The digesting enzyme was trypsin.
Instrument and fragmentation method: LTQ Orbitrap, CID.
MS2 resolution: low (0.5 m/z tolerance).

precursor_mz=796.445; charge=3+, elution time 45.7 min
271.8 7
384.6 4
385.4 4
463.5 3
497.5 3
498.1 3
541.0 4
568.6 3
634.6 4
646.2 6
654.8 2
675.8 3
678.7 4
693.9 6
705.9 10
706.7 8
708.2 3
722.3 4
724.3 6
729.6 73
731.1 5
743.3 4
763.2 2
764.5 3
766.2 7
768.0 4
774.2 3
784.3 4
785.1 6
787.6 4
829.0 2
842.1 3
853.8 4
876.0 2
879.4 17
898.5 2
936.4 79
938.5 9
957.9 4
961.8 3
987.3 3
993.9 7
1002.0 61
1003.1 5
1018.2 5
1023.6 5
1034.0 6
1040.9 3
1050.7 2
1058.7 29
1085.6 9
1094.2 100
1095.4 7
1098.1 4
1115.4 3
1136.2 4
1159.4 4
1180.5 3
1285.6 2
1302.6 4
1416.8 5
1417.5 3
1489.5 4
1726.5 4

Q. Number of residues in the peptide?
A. The peptide is 21 residues long.

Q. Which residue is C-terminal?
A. K, lysine.

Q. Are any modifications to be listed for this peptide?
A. No modification to report.

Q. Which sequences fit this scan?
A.
1. TVALMNNNIDTDQIIPKVFLK	99%

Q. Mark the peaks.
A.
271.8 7 b3
384.6 4 unknown
385.4 4 unknown
463.5 3 unknown
497.5 3 unknown
498.1 3 b5-H2O
541.0 4 unknown
568.6 3 unknown
634.6 4 unknown
646.2 6 unknown
654.8 2 unknown
675.8 3 unknown
678.7 4 unknown
693.9 6 unknown
705.9 10 y18 3+
706.7 8 unknown
708.2 3 unknown
722.3 4 unknown
724.3 6 unknown
729.6 73 y19 3+
731.1 5 unknown
743.3 4 unknown
763.2 2 unknown
764.5 3 unknown
766.2 7 unknown
768.0 4 unknown
774.2 3 unknown
784.3 4 unknown
785.1 6 unknown
787.6 4 unknown
829.0 2 unknown
842.1 3 unknown
853.8 4 unknown
876.0 2 unknown
879.4 17 y15 2+
898.5 2 unknown
936.4 79 y16 2+
938.5 9 unknown
957.9 4 unknown
961.8 3 unknown
987.3 3 unknown
993.9 7 unknown
1002.0 61 y17 2+
1003.1 5 unknown
1018.2 5 unknown
1023.6 5 unknown
1034.0 6 unknown
1040.9 3 unknown
1050.7 2 unknown
1058.7 29 y18 2+
1085.6 9 y9
1094.2 100 y19 2+
1095.4 7 unknown
1098.1 4 unknown
1115.4 3 unknown
1136.2 4 unknown
1159.4 4 unknown
1180.5 3 unknown
1285.6 2 unknown
1302.6 4 unknown
1416.8 5 unknown
1417.5 3 unknown
1489.5 4 unknown
1726.5 4 unknown

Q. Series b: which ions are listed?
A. b3.